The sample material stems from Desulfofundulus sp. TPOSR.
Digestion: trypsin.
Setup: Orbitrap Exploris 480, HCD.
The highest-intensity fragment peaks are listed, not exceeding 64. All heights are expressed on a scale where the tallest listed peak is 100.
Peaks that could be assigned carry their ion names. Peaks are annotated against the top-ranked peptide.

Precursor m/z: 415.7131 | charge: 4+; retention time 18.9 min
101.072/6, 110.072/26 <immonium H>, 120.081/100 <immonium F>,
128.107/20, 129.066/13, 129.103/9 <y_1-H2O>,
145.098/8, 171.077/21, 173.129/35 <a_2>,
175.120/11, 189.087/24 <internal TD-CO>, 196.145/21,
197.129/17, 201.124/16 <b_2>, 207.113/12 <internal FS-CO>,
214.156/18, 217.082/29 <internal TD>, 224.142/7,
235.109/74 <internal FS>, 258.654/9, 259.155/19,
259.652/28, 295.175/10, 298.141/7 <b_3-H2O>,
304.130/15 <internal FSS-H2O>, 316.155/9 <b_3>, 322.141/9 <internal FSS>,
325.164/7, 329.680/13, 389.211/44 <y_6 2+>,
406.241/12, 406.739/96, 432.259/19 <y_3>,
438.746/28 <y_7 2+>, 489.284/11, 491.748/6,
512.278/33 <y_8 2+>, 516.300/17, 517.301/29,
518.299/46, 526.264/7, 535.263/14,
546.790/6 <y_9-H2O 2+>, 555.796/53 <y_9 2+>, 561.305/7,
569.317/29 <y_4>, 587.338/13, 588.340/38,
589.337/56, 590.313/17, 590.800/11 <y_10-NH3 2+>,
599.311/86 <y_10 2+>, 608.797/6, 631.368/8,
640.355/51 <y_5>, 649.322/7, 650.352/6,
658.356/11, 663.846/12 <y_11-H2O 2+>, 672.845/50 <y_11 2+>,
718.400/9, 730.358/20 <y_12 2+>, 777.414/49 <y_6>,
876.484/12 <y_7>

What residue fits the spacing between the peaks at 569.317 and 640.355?
The gap equals 71.038 and corresponds to alanine (A), which has a residue mass of 71.037.

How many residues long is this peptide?
14 residues long.

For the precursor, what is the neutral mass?
Taking the proton mass 1.00728 off the m/z and then multiplying by 4 gives 1658.823 Da.

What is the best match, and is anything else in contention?
VTDFSSFVHAHREK, secure, 99%

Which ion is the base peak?
mz=120.081; ion=immonium F; description=the immonium ion of phenylalanine

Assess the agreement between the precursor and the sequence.
Compared with the calculated m/z (415.7114), the error amounts to +4.1 ppm.

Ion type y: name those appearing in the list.
y3, y4, y5, y6, y7, y8, y9, y10, y11 and y12.